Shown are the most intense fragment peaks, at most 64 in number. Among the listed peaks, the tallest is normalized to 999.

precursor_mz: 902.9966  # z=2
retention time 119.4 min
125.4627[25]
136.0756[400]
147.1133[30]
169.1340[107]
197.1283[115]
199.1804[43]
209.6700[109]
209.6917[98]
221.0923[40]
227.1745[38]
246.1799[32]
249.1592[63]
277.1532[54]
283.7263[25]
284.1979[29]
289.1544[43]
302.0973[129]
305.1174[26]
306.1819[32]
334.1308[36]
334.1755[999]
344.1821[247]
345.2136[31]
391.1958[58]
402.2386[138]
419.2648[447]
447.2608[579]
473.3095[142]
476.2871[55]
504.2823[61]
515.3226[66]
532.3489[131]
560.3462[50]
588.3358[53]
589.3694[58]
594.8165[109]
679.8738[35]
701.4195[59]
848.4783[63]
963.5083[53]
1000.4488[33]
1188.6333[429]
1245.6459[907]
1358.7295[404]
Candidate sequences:
1. IGYILGPQDFIDQVVK [0.99]
Modified residues: none
Formula: C85H133N19O24
Share of listed intensity explained: 78%
Backbone bonds with an ion: 11 of 15
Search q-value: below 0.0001
From protein: Aminotransferase (BSQ49_04260, A0A3S6QNF0)
Position in protein: 244-259
Species: Liquorilactobacillus hordei
Order not shown by the fragments: I1-Y3, P7-Q8, Q13-V14
Annotation: 136.0756 = imm(Y); 147.1133 = y1; 199.1804 = internal-IL-CO; 221.0923 = internal-GY; 227.1745 = internal-IL; 246.1799 = y2; 249.1592 = internal-YI-CO; 277.1532 = internal-YI; 284.1979 = internal-ILG; 306.1819 = a3; 334.1755 = b3; 419.2648 = a4; 447.2608 = b4; 473.3095 = y4; 532.3489 = a5; 560.3462 = b5; 588.3358 = y5; 594.8165 = y10²⁺; 679.8738 = y12²⁺; 701.4195 = y6; 848.4783 = y7; 963.5083 = y8; 1188.6333 = y10; 1245.6459 = y11; 1358.7295 = y12

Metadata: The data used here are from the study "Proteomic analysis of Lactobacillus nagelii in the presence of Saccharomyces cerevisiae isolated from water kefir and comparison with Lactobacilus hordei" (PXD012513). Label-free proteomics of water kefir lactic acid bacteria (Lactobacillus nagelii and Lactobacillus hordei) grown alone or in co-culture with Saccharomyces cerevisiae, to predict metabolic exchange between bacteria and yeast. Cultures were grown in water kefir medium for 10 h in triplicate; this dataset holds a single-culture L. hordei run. The sample: organism: Liquorilactobacillus hordei; strain: TMW 1.1822; material: whole culture cells; treatment: none (single culture); time: 10 hour; medium: water kefir medium. The protease here was trypsin. Instrument: Q Exactive HF (fragmentation by HCD).